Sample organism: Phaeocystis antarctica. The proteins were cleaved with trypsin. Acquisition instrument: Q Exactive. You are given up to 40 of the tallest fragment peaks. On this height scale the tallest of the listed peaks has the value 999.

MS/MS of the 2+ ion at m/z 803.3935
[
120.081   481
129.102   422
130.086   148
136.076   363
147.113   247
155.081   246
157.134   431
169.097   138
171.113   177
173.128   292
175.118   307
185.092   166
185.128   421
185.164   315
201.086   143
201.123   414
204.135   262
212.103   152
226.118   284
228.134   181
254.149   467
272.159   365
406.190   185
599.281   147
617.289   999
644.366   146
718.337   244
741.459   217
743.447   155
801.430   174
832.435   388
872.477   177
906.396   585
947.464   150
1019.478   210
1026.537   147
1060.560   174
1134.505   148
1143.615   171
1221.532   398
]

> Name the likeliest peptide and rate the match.
ALSLSDLGMTPNSDGK, confident

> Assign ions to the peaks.
147.11 y1 | 204.14 y2 | 406.19 y4 | 617.29 y6 | 718.34 y7 | 906.40 y9 | 1019.48 y10 | 1134.51 y11 | 1221.53 y12 | 185.13 b2 | 272.16 b3 | 129.10 y1-H2O | 130.09 y1-NH3 | 599.28 y6-H2O | 254.15 b3-H2O | 157.13 a2 | 171.11 int(LG) | 173.13 int(LS-CO) | 201.12 int(LS) | 212.10 int(PN)

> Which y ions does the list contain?
y1, y2, y4, y6, y7, y9, y10, y11 and y12.